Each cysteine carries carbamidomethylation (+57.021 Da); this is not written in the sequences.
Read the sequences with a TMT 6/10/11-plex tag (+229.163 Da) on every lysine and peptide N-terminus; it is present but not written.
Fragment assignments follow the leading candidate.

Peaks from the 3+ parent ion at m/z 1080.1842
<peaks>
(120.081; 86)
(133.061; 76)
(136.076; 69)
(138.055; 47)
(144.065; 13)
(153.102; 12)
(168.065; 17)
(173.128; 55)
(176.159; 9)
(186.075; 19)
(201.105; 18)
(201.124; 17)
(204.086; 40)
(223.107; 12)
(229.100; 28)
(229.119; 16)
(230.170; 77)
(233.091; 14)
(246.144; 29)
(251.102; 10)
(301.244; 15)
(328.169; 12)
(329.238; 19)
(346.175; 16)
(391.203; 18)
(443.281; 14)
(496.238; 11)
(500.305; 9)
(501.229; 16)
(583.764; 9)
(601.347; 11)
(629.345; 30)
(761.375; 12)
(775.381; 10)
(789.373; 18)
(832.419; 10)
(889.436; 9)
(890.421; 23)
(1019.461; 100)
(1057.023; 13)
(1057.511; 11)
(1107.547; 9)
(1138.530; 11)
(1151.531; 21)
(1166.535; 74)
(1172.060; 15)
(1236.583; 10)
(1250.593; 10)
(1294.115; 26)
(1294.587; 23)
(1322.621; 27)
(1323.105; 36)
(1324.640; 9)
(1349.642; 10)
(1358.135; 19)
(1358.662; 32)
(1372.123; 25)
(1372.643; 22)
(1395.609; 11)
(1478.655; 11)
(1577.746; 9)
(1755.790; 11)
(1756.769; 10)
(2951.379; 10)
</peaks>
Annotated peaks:
133.061 y1
246.144 y2
496.238 y4
329.238 b1
443.281 b2
500.305 b3
629.345 b4
789.373 b5
890.421 b6
1019.461 b7
1166.535 b8
1755.790 b13
1057.023 b14^2
1107.547 b15^2
1172.060 b16^2
1236.583 b17^2
1294.115 b18^2
1322.621 b19^2
229.119 y2-NH3
301.244 a1
601.347 a4
761.375 a5
1138.530 a8
173.128 internal SL-CO
201.105 internal PM-CO
201.124 internal SL
223.107 internal YS-CO
229.100 internal PM
233.091 internal YS-H2O
251.102 internal YS
328.169 internal PMV
120.081 immonium F
136.076 immonium Y
230.170 intact tag
Leading candidate: VNGECTEFPMVFDKTEEDGVYSLN
Est. probability: 99%
Elemental formula: C136[13C]8H218N30[15N]2O48S2; Share of listed intensity explained: 66%; Cleavages seen: 18 of 23; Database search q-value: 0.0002; Taxon: Equus caballus; Measured neutral mass: 3237.531 Da; Order not fixed by the main ion series: P9-D13, Y21-S22

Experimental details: Sample from Equus caballus. Conditions of this sample: material: saliva; mixed conditions: acute abdominal disease and healthy horses with pooled internal standard. Enzyme used for proteolysis: trypsin. Spectra from Q Exactive Plus.